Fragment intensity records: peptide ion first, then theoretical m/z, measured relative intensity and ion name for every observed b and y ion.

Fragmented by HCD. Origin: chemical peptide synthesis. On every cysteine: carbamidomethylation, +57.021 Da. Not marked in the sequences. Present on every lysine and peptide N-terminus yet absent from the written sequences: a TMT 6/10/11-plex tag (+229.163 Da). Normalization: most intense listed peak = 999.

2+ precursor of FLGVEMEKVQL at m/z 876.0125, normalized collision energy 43
'377.239' '999' [b1]
'490.323' '370' [b2]
'547.344' '559' [b3]
'646.413' '260' [b4]
'696.902' '160' [b8^2]
'716.487' '140' [y4]
'746.436' '40' [b9^2]
'775.455' '370' [b5]
'810.465' '20' [b10^2]
'845.529' '50' [y5]
'906.496' '110' [b6]
'976.570' '70' [y6]
'1035.538' '170' [b7]
'1105.612' '40' [y7]
'1261.702' '50' [y9]
'1374.786' '30' [y10]

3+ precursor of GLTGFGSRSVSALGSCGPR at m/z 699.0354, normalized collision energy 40
'175.119' '839' [y1]
'272.172' '260' [y2]
'287.192' '350' [b1]
'329.193' '200' [y3]
'400.276' '220' [b2]
'489.224' '150' [y4]
'501.323' '220' [b3]
'503.288' '210' [b8^2]
'546.804' '80' [b9^2]
'558.345' '430' [b4]
'576.256' '70' [y5]
'596.338' '90' [b10^2]
'633.277' '420' [y6]
'639.854' '160' [b11^2]
'675.372' '410' [b12^2]
'705.413' '400' [b5]
'731.914' '210' [b13^2]
'760.425' '360' [b14^2]
'762.435' '360' [b6]
'797.891' '130' [y16^2]
'803.941' '230' [b15^2]
'817.398' '340' [y8]
'848.415' '240' [y17^2]
'849.467' '190' [b7]
'883.956' '150' [b16^2]
'904.431' '999' [y9]
'912.467' '170' [b17^2]
'960.994' '230' [b18^2]
'1003.499' '350' [y10]
'1090.531' '569' [y11]

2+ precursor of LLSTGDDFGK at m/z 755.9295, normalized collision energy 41
'343.254' '999' [b1]
'376.276' '200' [y1]
'433.297' '280' [y2]
'456.338' '370' [b2]
'543.370' '170' [b3]
'580.366' '340' [y3]
'644.418' '40' [b4]
'695.393' '150' [y4]
'701.440' '20' [b5]
'810.419' '30' [y5]
'816.466' '90' [b6]
'867.441' '70' [y6]
'931.493' '130' [b7]
'968.489' '50' [y7]
'1055.521' '70' [y8]
'1078.562' '20' [b8]
'1135.583' '10' [b9]
'1168.605' '50' [y9]

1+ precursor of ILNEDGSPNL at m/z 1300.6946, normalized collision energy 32
'246.145' '40' [y2]
'343.198' '270' [y3]
'343.254' '589' [b1]
'430.230' '20' [y4]
'456.338' '420' [b2]
'570.381' '330' [b3]
'699.424' '310' [b4]
'814.451' '939' [b5]
'845.364' '10' [y8]
'871.472' '410' [b6]
'958.504' '999' [b7]
'1055.557' '10' [b8]
'1169.600' '150' [b9]

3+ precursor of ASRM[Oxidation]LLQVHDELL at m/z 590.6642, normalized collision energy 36
'132.102' '150' [y1]
'245.186' '200' [y2]
'272.674' '75' [b3^2]
'301.207' '25' [b1]
'346.192' '25' [b4^2]
'402.734' '50' [b5^2]
'459.276' '150' [b6^2]
'523.305' '949' [b7^2]
'572.839' '999' [b8^2]
'626.314' '25' [y5]
'641.369' '150' [b9^2]
'698.882' '250' [b10^2]
'763.403' '150' [b11^2]
'1045.603' '25' [b7]
'1144.671' '25' [b8]

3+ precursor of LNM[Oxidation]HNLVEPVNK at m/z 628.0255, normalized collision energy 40
'343.254' '50' [b1]
'343.724' '40' [y4^2]
'371.199' '250' [b4^2]
'376.276' '220' [y1]
'428.221' '999' [b5^2]
'457.297' '240' [b2]
'484.763' '200' [b6^2]
'490.319' '509' [y2]
'534.297' '20' [b7^2]
'589.387' '180' [y3]
'604.333' '210' [b3]
'686.440' '719' [y4]
'713.390' '20' [y10^2]
'741.392' '80' [b4]
'815.482' '190' [y5]
'855.434' '40' [b5]
'914.551' '80' [y6]
'968.518' '20' [b6]
'1027.635' '20' [y7]
'1067.587' '10' [b7]

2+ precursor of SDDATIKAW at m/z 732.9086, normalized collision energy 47
'205.097' '10' [y1]
'317.202' '130' [b1]
'432.229' '340' [b2]
'547.256' '999' [b3]
'618.293' '380' [b4]
'633.392' '90' [y3]
'719.341' '390' [b5]
'746.476' '20' [y4]
'832.425' '80' [b6]
'847.524' '20' [y5]
'918.561' '20' [y6]
'1033.588' '40' [y7]

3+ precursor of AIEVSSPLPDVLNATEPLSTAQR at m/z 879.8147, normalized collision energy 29
'175.119' '36' [y1]
'374.215' '36' [y3]
'475.262' '36' [y4]
'543.334' '54' [b3]
'562.294' '91' [y5]
'642.402' '127' [b4]
'729.434' '109' [b5]
'772.431' '908' [y7]
'806.420' '91' [y15^2]
'816.466' '363' [b6]
'901.474' '236' [y8]
'1002.521' '490' [y9]
'1026.603' '999' [b8]
'1073.559' '200' [y10]
'1187.601' '309' [y11]
'1238.683' '127' [b10]
'1300.686' '109' [y12]
'1337.751' '91' [b11]
'1450.835' '36' [b12]
'1611.834' '36' [y15]